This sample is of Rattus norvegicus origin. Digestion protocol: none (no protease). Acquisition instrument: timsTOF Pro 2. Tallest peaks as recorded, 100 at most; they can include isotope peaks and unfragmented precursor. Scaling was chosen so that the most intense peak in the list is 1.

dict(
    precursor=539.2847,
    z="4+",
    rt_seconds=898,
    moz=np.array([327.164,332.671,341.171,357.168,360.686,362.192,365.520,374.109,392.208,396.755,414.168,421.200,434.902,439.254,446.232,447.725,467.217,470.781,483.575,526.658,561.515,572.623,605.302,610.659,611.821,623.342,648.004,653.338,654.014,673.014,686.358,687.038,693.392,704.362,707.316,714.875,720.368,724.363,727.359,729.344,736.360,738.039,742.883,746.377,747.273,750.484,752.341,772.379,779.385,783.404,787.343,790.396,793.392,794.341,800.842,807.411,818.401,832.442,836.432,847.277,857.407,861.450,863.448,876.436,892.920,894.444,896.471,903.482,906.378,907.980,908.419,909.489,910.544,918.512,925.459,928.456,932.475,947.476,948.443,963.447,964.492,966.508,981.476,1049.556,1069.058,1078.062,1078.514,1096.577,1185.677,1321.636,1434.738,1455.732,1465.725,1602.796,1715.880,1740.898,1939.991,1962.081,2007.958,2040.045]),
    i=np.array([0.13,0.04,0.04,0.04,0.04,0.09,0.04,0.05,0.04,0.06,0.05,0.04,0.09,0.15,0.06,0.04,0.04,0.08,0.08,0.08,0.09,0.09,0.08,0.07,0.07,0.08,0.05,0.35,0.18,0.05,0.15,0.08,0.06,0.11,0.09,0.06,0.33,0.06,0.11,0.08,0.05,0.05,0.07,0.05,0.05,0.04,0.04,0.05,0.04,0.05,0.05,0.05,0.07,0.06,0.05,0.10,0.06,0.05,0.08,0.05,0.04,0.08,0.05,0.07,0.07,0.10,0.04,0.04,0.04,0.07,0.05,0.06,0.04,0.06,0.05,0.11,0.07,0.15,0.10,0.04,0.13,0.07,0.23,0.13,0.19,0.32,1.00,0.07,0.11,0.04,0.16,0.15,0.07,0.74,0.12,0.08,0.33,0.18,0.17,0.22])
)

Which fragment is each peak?
- y3+ +NTK, 362.19
- y6+ +ETK, 720.37
- y6++, 360.69
- y7+ +S, 807.41
- y8+ +S, 894.44
- y8++, 447.73
- y9+ +S, 981.48
- y10+++ +L, 365.52
- y11++ +K, 611.82
- y12+++ +N, 446.23
- y13+ +E, 1465.73
- y14+ +H, 1602.80
- y15+ +L, 1715.88
- y15+++, 572.62
- y17+++ +EL, 653.34
- y18+++ +V, 686.36
- b4+, 439.25
- b7+ +LHE, 818.40
- b8+ +N, 932.48
- b13+, 1434.74
- b18+, 2007.96
- y7-NH3+, 790.40
- y8-H2O+, 876.44
- y9-H2O+, 963.45
- y13-H2O++, 724.36
- y14-NH3++, 793.39
- y17-H2O+, 1939.99
- y18-NH3+, 2040.05

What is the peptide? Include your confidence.
PVELLHENKLSSSETKNTK
P(correct): 99%
Other contenders: none found